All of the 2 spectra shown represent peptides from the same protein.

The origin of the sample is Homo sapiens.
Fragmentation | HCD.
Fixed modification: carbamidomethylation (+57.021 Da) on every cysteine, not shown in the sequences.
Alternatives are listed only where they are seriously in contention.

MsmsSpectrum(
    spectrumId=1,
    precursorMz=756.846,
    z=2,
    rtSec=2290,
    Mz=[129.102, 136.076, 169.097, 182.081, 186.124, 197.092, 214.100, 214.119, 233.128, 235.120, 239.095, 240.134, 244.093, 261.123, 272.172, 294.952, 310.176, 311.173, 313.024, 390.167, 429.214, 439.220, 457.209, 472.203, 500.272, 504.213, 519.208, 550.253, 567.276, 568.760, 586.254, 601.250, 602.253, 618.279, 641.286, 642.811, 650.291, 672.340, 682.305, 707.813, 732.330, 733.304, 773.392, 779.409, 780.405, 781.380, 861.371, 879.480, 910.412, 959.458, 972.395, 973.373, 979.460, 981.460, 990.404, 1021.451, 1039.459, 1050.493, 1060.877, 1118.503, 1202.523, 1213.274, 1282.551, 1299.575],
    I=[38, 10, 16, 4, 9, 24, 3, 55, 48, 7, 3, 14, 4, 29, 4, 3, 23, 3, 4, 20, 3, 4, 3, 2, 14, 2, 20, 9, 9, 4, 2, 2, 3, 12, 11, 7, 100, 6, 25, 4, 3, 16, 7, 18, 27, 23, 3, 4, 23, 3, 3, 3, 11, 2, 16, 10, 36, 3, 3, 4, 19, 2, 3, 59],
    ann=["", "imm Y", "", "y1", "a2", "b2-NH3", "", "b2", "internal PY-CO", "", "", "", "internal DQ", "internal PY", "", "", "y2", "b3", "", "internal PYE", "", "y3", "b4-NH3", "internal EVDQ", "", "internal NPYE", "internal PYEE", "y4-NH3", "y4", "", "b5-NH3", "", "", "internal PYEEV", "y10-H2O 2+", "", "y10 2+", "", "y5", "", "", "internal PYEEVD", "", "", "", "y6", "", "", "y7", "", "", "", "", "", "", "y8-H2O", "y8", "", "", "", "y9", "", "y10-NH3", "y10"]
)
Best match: VNPYEEVDQEKY (confidence 99%)

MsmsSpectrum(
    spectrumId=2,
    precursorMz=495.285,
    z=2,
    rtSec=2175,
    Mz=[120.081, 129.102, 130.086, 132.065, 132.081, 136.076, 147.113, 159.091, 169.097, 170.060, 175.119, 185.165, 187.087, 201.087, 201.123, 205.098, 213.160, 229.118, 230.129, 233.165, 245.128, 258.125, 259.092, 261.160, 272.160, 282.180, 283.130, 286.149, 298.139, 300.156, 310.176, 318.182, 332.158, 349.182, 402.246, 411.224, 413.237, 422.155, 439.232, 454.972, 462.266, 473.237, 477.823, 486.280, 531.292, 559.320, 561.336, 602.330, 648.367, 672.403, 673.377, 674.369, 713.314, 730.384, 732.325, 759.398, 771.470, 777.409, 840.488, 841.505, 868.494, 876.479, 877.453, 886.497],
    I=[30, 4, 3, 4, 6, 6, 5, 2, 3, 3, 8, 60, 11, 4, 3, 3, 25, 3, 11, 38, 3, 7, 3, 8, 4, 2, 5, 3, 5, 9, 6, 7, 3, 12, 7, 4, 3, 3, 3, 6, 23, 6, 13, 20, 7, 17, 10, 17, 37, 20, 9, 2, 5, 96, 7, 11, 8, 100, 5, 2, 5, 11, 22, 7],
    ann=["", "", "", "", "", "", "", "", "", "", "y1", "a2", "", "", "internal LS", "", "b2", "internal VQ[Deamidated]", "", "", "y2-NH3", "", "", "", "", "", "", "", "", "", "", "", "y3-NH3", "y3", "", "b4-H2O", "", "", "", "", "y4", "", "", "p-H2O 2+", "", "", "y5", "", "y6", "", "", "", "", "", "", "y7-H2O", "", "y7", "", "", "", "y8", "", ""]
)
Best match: LVQ[Deamidated]SVLSSR (confidence 99%)

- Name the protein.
  Mitochondrial genome maintenance exonuclease 1 (MGME1, Q9BQP7).

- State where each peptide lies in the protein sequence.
  VNPYEEVDQEKY (41-52), LVQSVLSSR (55-63).

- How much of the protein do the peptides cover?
  6% of the sequence (21 out of 344 residues).